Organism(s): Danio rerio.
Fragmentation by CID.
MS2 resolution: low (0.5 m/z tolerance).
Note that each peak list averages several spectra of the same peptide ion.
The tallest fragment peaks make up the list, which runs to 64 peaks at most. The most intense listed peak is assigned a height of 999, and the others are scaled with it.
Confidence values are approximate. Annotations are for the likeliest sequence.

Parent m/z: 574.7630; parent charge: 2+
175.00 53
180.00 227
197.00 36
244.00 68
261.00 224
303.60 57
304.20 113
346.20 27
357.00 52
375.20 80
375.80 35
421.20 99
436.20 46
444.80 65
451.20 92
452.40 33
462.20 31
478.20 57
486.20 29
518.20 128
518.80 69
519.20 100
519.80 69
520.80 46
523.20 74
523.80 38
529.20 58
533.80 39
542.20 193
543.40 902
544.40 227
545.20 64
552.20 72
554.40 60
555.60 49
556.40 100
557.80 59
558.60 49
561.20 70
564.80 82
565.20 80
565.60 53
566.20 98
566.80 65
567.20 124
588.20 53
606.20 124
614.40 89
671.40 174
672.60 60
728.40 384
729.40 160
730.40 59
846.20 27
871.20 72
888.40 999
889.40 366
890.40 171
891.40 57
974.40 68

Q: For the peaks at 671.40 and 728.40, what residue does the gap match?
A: Gap 57.00: glycine (G), residue mass 57.02.

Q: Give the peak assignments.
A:
m/z 304.20: y2
m/z 375.20: y3
m/z 543.40: y5
m/z 614.40: y6
m/z 671.40: y7
m/z 728.40: y8
m/z 888.40: y9
m/z 444.80: y9^2
m/z 421.20: b3
m/z 478.20: b4
m/z 606.20: b6
m/z 974.40: b10
m/z 588.20: b6-H2O
m/z 518.20: y10^2 or b5-NH3
m/z 544.40: y5 isotope
m/z 672.60: y7 isotope
m/z 729.40: y8 isotope
m/z 889.40: y9 isotope

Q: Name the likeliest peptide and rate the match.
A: LM(ox)C(cam)GGAPAAER
Confidence: firm, 99%

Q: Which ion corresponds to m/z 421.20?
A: m/z 421.20 corresponds to b3, i.e. the first 3 residues (LMC), charge 1+.

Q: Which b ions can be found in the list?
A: b3, b4, b6 and b10.

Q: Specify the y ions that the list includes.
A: y2, y3, y5, y6, y7, y8 and y9.

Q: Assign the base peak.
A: The ion at m/z 888.40 is y9, corresponding to the last 9 residues (CGGAPAAER), charge 1+.